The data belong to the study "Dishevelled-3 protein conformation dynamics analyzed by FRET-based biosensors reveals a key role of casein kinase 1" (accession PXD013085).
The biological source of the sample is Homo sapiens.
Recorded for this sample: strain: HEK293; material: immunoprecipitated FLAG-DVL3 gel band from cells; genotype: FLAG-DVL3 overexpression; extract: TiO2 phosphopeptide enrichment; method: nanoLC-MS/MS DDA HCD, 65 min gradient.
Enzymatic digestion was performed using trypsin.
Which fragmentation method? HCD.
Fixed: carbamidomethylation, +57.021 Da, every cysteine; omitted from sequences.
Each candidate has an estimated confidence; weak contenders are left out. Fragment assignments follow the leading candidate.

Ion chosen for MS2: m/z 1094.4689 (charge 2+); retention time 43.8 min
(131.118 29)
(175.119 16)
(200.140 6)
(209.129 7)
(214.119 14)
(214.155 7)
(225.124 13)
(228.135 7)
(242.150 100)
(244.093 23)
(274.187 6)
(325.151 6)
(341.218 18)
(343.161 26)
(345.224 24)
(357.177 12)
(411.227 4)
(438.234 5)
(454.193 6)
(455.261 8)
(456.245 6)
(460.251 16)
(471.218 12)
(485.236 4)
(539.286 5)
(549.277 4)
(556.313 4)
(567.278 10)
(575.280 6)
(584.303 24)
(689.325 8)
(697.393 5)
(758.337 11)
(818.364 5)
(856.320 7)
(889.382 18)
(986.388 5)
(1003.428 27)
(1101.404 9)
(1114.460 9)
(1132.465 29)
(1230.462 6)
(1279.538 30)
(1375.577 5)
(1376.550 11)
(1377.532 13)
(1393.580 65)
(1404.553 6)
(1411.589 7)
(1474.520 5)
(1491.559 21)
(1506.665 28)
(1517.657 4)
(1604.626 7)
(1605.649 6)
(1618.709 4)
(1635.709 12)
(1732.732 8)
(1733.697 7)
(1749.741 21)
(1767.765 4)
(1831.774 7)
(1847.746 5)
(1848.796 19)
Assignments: 175.12 y1+ +R, 274.19 y2+ +V, 345.22 y3+ +A, 460.25 y4+ +D, 575.28 y5+ +D, 689.33 y6+ +N, 856.32 y7+ +S(+79.97), 1101.40 y9+ +NM, 1491.56 y12+ +NFE, 1733.70 y14+ +EI, 242.15 b2+ +LQ, 341.22 b3+ +V, 455.26 b4+ +N, 584.30 b5+ +E, 697.39 b6+ +I, 758.34 y7-H3PO4+, 889.38 y8-H3PO4+, 1003.43 y9-H3PO4+, 1132.47 y10-H3PO4+, 1279.54 y11-H3PO4+, 1393.58 y12-H3PO4+, 1474.52 y12-NH3+, 1506.67 y13-H3PO4+, 1635.71 y14-H3PO4+, 818.36 y14-H3PO4++, 1749.74 y15-H3PO4+, 225.12 b2-NH3+, 438.23 b4-NH3+, 567.28 b5-NH3+, 214.16 a2+, 556.31 a5+, 200.14 internal QV-CO, 214.12 internal VN, 228.14 internal QV, 244.09 internal NE, 325.15 internal VNE-H2O, 343.16 internal VNE, 357.18 internal NEI, 456.25 internal VNEI, 471.22 internal QVNE
What it could be:
#1 LQVNEINFENMS(+79.97)NDDAVR: 0.99
Elemental formula: C87H139N26O36PS
Precursor error: -3.3 ppm
Matched intensity: 79%
Bond coverage: 13 of 17
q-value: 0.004
Protein match: Segment polarity protein dishevelled homolog DVL-3 (DVL3, Q92997)
Specificity: one end was not made by the enzyme
Order not fixed by the main ion series: L1-Q2, N7-E9, N10-M11